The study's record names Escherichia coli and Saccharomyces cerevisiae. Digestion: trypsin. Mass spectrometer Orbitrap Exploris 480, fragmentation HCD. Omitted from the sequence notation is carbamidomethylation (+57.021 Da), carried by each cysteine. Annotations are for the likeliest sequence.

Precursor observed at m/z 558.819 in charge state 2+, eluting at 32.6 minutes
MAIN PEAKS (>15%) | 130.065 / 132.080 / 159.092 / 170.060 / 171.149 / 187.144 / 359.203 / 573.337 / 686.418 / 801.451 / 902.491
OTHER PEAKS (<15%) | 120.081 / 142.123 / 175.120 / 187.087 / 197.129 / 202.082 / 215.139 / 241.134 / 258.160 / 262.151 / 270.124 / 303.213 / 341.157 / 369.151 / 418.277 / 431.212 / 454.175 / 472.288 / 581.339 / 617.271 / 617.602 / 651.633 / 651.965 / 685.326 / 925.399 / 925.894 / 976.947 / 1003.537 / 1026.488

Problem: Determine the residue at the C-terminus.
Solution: Residue: arginine (R).

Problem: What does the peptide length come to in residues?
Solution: 10 residues.

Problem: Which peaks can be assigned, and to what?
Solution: 175.120 y1 +R; 262.151 y2 +S; 359.203 y3 +P; 472.288 y4 +L; 573.337 y5 +T; 686.418 y6 +I; 801.451 y7 +D; 902.491 y8 +T; 1003.537 y9 +T; 215.139 b2 +LT; 431.212 b4 +TD; 197.129 b2-H2O; 187.144 a2

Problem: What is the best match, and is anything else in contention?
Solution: LTTDITLPSR
Chance of being right: 99%
Lower-ranked matches: none

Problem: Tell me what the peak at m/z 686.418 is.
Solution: m/z 686.418: y6, the last 6 residues (ITLPSR), charge 1+.

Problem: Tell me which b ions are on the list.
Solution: b2 and b4.

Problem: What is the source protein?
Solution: Ribonuclease G (rng, P0A9J2, Escherichia coli), residues 119 to 128.